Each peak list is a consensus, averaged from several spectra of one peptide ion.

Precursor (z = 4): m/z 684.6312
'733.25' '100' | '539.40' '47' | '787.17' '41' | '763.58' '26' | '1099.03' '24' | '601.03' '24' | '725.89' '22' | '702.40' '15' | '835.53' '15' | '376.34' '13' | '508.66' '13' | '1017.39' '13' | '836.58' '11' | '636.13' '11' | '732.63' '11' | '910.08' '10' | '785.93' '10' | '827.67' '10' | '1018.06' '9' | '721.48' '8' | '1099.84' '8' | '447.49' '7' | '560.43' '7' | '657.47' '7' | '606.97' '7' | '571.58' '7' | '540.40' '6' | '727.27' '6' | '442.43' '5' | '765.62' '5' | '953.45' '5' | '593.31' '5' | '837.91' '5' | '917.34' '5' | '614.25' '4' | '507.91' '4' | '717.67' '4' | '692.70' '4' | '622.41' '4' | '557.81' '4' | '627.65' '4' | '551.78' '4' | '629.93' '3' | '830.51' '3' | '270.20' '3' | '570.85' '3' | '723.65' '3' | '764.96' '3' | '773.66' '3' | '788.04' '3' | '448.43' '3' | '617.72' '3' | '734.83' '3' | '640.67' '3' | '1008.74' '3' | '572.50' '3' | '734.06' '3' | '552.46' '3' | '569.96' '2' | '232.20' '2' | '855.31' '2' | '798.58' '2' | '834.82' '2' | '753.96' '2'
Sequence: (tmt)-MVPTK(tmt)PMVVETFSQYPPLGR, probability 0.99
Molecular formula: C120[13C]8H205N27[15N]2O32S2
Intensity explained: 28%
Protein: Elongation factor 1-alpha (EF1A, Q41803)
Taxon: Zea mays
Marked peaks:
'733.25' '100' ? | '539.40' '47' y5 | '787.17' '41' ? | '763.58' '26' ? | '1099.03' '24' b15++ | '601.03' '24' ? | '725.89' '22' ? | '702.40' '15' y6 | '835.53' '15' ? | '376.34' '13' ? | '508.66' '13' b5++ | '1017.39' '13' b14++ | '836.58' '11' ? | '636.13' '11' ? | '732.63' '11' ? | '910.08' '10' b12++ | '785.93' '10' b10++ | '827.67' '10' b11-H2O++ | '1018.06' '9' ? | '721.48' '8' b9++ | '1099.84' '8' ? | '447.49' '7' ? | '560.43' '7' ? | '657.47' '7' ? | '606.97' '7' ? | '571.58' '7' ? | '540.40' '6' y5 M+1 | '727.27' '6' ? | '442.43' '5' ? | '765.62' '5' ? | '953.45' '5' ? | '593.31' '5' ? | '837.91' '5' ? | '917.34' '5' y8 | '614.25' '4' ? | '507.91' '4' ? | '717.67' '4' ? | '692.70' '4' ? | '622.41' '4' ? | '557.81' '4' ? | '627.65' '4' ? | '551.78' '4' ? | '629.93' '3' ? | '830.51' '3' y7 | '270.20' '3' ? | '570.85' '3' ? | '723.65' '3' ? | '764.96' '3' ? | '773.66' '3' ? | '788.04' '3' ? | '448.43' '3' ? | '617.72' '3' ? | '734.83' '3' ? | '640.67' '3' ? | '1008.74' '3' ? | '572.50' '3' ? | '734.06' '3' ? | '552.46' '3' ? | '569.96' '2' ? | '232.20' '2' y2 | '855.31' '2' ? | '798.58' '2' ? | '834.82' '2' ? | '753.96' '2' ?

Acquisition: The specimen is from Zea mays. How were the ions fragmented? By CID. MS2 resolution: low (0.5 m/z tolerance).